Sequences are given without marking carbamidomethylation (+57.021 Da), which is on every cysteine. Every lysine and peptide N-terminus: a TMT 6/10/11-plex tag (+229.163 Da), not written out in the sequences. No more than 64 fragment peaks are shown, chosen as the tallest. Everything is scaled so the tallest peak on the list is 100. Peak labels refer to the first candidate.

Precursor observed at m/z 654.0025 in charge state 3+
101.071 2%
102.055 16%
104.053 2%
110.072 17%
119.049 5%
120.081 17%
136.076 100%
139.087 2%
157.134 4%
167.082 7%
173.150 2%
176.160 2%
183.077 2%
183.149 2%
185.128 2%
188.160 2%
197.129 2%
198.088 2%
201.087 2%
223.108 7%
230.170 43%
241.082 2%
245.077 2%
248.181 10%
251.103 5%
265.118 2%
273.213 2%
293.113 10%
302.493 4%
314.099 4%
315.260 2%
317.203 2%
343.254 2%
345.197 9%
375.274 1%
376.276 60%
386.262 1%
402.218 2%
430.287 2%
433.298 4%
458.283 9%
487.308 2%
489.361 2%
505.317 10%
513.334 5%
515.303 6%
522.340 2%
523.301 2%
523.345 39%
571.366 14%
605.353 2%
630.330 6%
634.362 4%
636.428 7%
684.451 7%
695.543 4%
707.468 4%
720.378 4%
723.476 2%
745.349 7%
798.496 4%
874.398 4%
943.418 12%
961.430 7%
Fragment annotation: 376.276 [y1 +K], 523.345 [y2 +F], 636.428 [y3 +I], 707.468 [y4 +A], 345.197 [b1 +D], 402.218 [b2 +G], 515.303 [b3 +I], 630.330 [b4 +D], 874.398 [b6 +DE], 961.430 [b7 +S], 943.418 [b7-H2O], 317.203 [a1], 487.308 [a3], 157.134 [int. AI-CO], 183.077 [int. EA-H2O], 185.128 [int. AI], 201.087 [int. EA], 223.108 [int. SY-CO], 245.077 [int. DE], 251.103 [int. SY], 265.118 [int. YE-CO], 293.113 [int. YE], 102.055 [immonium E], 120.081 [immonium F], 136.076 [immonium Y], 230.170 [tag ion]
Peptide candidates:
1. DGIDDESYEAIFK (prob. 0.99)
Modified residues: only the fixed ones | Calculated monoisotopic mass: 1958.9879 Da | Share of listed intensity explained: 70% | Protein: Histone deacetylase 1 (HDAC1, Q13547) | Organism: Homo sapiens | Observed mass: 1958.986 Da

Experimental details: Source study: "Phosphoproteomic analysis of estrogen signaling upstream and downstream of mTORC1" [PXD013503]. Sample from Homo sapiens. Sample details: strain: MCF-7; material: cells; mixed conditions: estrogen; estrogen plus rapamycin. Run on Q Exactive.